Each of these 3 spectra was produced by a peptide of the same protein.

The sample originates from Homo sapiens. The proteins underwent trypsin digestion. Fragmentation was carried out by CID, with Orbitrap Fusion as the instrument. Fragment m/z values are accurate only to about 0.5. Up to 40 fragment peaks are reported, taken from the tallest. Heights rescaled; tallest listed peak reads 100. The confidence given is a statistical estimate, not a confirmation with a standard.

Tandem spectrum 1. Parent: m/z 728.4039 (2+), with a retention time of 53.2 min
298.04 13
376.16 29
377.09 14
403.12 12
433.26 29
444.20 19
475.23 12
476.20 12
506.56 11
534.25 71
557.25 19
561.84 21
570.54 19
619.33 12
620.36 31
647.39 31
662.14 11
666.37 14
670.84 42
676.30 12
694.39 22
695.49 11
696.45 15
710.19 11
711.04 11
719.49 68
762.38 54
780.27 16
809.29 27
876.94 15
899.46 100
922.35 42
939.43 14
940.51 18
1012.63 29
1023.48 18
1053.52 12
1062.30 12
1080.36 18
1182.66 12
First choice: DTVQIHDITGK(+229.16)
Reliability: 99%
Peak labels: 298.04 is b3-H2O | 376.16 is y1 | 433.26 is y2 | 444.20 is b4 | 534.25 is y3 | 557.25 is b5 | 620.36 is y9++ | 647.39 is y4 | 670.84 is y10++ | 676.30 is b6-H2O | 694.39 is b6 | 695.49 is b6 iso1 | 719.49 is precursor-H2O++ | 762.38 is y5 | 809.29 is b7 | 899.46 is y6 | 922.35 is b8 | 1012.63 is y7 | 1023.48 is b9 | 1080.36 is b10

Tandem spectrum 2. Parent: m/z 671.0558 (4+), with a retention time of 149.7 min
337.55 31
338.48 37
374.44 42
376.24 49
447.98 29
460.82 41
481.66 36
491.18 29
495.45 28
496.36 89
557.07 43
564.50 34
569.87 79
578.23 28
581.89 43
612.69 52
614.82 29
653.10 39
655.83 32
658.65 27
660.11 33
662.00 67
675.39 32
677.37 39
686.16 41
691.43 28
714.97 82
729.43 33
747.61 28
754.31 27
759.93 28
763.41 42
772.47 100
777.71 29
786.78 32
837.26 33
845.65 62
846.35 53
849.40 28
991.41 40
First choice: (+229.16)-FAGGDAGDAFDGFDFGDDPSDK(+229.16)
Reliability: 99%
Peak labels: 376.24 is y1 | 491.18 is y2 | 578.23 is y3 | 655.83 is b12++ | 675.39 is y4 | 677.37 is b5 | 714.97 is y11++ | 729.43 is b13++ | 772.47 is y12++ | 786.78 is b14++ | 845.65 is y13++ | 991.41 is b9

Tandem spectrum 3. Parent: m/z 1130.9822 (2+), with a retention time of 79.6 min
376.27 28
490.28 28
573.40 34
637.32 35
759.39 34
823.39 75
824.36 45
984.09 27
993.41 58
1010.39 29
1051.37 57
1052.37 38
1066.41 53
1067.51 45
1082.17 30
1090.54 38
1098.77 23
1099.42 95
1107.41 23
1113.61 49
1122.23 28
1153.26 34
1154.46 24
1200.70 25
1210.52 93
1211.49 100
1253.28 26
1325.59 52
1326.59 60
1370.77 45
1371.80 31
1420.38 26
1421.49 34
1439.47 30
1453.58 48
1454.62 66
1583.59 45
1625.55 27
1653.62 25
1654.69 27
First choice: FEGNC(+57.02)AEQDGSGWWM(+15.99)NK(+229.16)
Reliability: 99%
Peak labels: 376.27 is y1 | 490.28 is y2 | 637.32 is y3 | 823.39 is y4 | 824.36 is y4 iso1 | 984.09 is y15-H2O++ | 993.41 is y15++ | 1051.37 is b9 | 1052.37 is b9 iso1 | 1066.41 is y6 | 1067.51 is y6 iso1 | 1122.23 is precursor-H2O++ | 1210.52 is y8 | 1325.59 is y9 | 1420.38 is b13-H2O | 1421.49 is b13-NH3 | 1453.58 is y10 | 1653.62 is y12 | 1654.69 is y12 iso1

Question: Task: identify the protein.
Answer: Fibrinogen gamma chain (FGG, P02679).

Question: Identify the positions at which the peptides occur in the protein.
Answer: DTVQIHDITGK (167-177), FAGGDAGDAFDGFDFGDDPSDK (307-328), FEGNCAEQDGSGWWMNK (348-364).

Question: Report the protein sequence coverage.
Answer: 11%, that is 50 of 453 residues.